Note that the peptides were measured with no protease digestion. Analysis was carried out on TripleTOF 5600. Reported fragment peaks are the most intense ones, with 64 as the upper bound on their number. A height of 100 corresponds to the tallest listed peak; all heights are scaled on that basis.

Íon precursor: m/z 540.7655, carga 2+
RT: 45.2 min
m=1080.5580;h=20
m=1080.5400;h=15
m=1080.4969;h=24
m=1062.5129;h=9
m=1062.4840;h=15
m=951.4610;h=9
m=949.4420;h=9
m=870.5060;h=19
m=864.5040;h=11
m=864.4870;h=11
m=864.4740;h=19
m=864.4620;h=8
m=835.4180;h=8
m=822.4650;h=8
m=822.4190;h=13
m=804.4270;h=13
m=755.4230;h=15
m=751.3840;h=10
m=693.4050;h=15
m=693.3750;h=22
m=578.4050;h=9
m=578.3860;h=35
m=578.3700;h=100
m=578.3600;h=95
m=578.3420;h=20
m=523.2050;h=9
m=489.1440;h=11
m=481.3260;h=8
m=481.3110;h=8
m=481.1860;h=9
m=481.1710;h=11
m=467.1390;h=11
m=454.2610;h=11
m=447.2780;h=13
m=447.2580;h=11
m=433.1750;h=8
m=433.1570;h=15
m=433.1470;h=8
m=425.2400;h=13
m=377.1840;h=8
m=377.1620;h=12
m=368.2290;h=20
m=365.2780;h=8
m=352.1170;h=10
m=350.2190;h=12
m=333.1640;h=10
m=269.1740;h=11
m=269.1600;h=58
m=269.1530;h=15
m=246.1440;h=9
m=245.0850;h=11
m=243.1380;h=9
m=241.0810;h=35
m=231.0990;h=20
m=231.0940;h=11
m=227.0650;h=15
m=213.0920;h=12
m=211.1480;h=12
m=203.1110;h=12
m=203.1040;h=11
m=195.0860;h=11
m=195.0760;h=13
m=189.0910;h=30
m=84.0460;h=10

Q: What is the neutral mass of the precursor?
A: Applying (m/z − 1.00728) × 2 yields 1079.516 Da.

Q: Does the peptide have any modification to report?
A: No, none to report.

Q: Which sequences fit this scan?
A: EEEDPLVHL (high, 99%)

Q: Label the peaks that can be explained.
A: 231.0990 a2, 241.0810 b2-H2O, 269.1600 y2, 350.2190 y3-H2O, 368.2290 y3, 425.2400 int. DPLV, 481.3110 y4, 578.3700 y5, 693.4050 y6, 804.4270 y7-H2O, 949.4420 b8, 951.4610 y8

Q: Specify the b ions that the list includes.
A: b8.

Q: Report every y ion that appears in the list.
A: y2, y3, y4, y5, y6 and y8.

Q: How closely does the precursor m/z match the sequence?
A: By calculation the m/z is 540.7640, which means an error of +2.7 ppm.

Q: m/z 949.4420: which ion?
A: The annotation at m/z 949.4420 is b8, which stands for the first 8 residues (EEEDPLVH), charge 1+.